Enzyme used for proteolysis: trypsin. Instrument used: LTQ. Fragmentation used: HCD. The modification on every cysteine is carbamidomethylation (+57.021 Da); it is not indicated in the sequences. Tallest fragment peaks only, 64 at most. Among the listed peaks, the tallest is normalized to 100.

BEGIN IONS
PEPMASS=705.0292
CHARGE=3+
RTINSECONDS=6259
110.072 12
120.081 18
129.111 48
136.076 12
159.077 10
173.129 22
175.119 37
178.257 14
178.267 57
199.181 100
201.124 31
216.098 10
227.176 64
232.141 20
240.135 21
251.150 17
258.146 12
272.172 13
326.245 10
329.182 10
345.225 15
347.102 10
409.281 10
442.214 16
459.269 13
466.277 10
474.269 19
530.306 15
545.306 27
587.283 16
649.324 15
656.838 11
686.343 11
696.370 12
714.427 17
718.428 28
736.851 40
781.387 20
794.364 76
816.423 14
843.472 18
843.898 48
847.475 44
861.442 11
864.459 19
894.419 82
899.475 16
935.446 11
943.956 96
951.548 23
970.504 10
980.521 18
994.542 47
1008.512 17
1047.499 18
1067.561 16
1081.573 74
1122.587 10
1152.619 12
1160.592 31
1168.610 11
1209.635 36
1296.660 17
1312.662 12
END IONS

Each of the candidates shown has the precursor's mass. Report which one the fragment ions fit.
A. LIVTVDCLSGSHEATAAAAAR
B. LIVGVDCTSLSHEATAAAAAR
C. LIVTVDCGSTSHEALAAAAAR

Answer: C

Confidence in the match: 99%
Identified fragments:
110.072,H immonium
173.129,int VT-CO
175.119,y1
199.181,a2
201.124,int VT
227.176,b2
326.245,b3
409.281,b4-H2O
459.269,y5
530.306,y6
656.838,y14++
714.427,y8
736.851,y15++
794.364,y16++
843.472,y9
843.898,y17++
894.419,y18++
935.446,y19-NH3++
943.956,y19++
980.521,y10
1067.561,y11
1168.610,y12
1312.662,y14